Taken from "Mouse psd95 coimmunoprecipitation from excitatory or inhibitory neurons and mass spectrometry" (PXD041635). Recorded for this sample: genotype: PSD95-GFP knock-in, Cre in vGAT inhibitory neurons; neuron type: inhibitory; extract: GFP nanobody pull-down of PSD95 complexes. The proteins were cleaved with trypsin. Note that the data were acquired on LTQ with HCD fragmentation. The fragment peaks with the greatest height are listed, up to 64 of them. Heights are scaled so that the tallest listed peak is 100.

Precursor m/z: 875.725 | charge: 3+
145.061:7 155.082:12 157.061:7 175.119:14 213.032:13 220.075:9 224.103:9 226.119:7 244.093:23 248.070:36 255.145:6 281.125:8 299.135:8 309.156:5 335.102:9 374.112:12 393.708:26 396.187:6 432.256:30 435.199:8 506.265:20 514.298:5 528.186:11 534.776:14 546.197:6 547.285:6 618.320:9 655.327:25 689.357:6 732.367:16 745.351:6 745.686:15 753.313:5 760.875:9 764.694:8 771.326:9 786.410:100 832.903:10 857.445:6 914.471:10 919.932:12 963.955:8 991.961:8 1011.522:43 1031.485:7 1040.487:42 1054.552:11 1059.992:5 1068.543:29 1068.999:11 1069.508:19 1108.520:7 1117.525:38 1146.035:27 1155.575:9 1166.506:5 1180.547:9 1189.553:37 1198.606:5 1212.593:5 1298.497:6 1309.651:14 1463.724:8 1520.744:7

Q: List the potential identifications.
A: SC[Carbamidomethyl]SGPGPGSSSGSGPGPGSGPGAPAADKER
Chance of being right: 99%
Other possibilities: -

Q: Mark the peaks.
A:
y7 786.410
y10 1011.522
y24++ 1040.487
y26++ 1117.525
y28++ 1189.553
b2 248.070
y3 432.256
y11 1068.543
y27++ 1146.035
y7++ 393.708
y14++ 655.327
y10++ 506.265
y25++ M+1 1069.508
y16++ 732.367
y11++ 534.776
y14 1309.651
y1 175.119
b4-H2O 374.112
GP internal 155.082
y21++ 919.932
b6-H2O 528.186
y25++ 1068.999
y9 914.471
y19++ 832.903
a2 220.075
b3 335.102
y17++ 760.875
y12 1155.575
y5 618.320
y28-H2O++ 1180.547
y23++ 991.961
SGPG internal 299.135
y16 1463.724
PGA internal 226.119
y26-H2O++ 1108.520
y17 1520.744
y24-H2O++ 1031.485
SG internal 145.061
y6 689.357
b16-H2O 1298.497
y8 857.445
b6 546.197
PGPGS internal 396.187
y4 547.285
y25-H2O++ 1059.992
y13 1212.593
GPGP internal 309.156

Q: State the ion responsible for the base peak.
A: The peak at m/z 786.410 is assigned to y7, which represents the last 7 residues (PAADKER), charge 1+.

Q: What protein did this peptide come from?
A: Ankyrin repeat- and BTB/POZ domain-containing protein 3 (Abtb3, Q6GQW0), residues 260 to 289.